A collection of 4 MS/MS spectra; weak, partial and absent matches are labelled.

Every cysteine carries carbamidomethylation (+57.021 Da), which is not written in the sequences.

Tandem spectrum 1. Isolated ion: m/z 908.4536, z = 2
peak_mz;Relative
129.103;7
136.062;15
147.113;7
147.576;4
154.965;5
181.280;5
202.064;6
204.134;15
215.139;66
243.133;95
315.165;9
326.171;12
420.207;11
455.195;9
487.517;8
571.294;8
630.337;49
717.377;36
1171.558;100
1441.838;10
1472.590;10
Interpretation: LEITSTPNQDSPLSEGK, probability 0.90
Molecular formula: C76H126N20O31; Theoretical neutral mass: 1814.8898 Da; Precursor error: +1.6 ppm; Intensity explained: 81%; Residues the ladder does not order: L1-E2, I3-T6, P7-D10, P12-L13, S14-E15
Labelled peaks: 129.10 -> y1-H2O+, 147.11 -> y1+, 204.13 -> y2+, 215.14 -> a2+, 243.13 -> b2+, 315.17 -> y3-H2O+, 420.21 -> y4+, 630.34 -> y6+, 717.38 -> y7+, 1171.56 -> y11+

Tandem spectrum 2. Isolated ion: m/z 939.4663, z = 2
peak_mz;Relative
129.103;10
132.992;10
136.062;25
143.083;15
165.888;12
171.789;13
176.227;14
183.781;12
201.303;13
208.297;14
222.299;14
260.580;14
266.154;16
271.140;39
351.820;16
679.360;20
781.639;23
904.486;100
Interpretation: AAQVSEEASTPQGFNTLK, probability 0.60
Labelled peaks: 129.10 -> y1-H2O+, 143.08 -> b2+, 271.14 -> b3+, 904.49 -> y8+

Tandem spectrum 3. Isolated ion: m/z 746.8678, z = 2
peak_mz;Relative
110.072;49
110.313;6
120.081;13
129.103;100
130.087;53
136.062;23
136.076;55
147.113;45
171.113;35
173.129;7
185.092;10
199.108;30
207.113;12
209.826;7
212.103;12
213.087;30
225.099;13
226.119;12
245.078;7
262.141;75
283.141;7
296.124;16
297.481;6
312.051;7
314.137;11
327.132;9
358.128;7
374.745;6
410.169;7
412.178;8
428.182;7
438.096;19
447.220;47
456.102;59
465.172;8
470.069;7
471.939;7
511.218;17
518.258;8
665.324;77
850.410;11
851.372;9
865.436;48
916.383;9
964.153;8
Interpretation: TPDNTVTVFAGQDK, probability 0.99
Molecular formula: C64H101N17O24; Theoretical neutral mass: 1491.7205 Da; Precursor error: +0.3 ppm; Intensity explained: 63%; Residues the ladder does not order: T1-P2, T5-V6, T7-V8, G11-Q12
Labelled peaks: 120.08 -> Imm-F, 129.10 -> y1-H2O+, 130.09 -> y1-NH3+, 147.11 -> y1+, 171.11 -> a2+, 185.09 -> PD-CO internal, 199.11 -> b2+, 213.09 -> PD internal, 262.14 -> y2+, 296.12 -> b3-H2O+, 314.14 -> b3+, 327.13 -> PDN internal, 410.17 -> b4-H2O+, 428.18 -> b4+, 447.22 -> y4+, 511.22 -> b5-H2O+, 518.26 -> y5+, 665.32 -> y6+, 865.44 -> y8+

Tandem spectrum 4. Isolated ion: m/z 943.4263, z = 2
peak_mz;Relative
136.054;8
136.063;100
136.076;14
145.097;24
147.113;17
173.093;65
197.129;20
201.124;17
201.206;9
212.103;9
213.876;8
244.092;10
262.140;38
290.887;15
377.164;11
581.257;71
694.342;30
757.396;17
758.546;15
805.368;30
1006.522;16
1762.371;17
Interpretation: TAENDGYEAIQLGFDDK, probability 0.90
Molecular formula: C81H120N20O32; Theoretical neutral mass: 1884.8378 Da; Precursor error: +0.2 ppm; Intensity explained: 58%; Residues the ladder does not order: T1-A2, E3-E8, A9-Q11, G13-F14
Labelled peaks: 136.08 -> Imm-Y, 145.10 -> a2+, 147.11 -> y1+, 173.09 -> b2+, 244.09 -> EN internal, 262.14 -> y2+, 377.16 -> y3+, 581.26 -> y5+, 694.34 -> y6+, 805.37 -> y7-NH3+, 1006.52 -> y9+

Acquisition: The proteins had been digested by trypsin.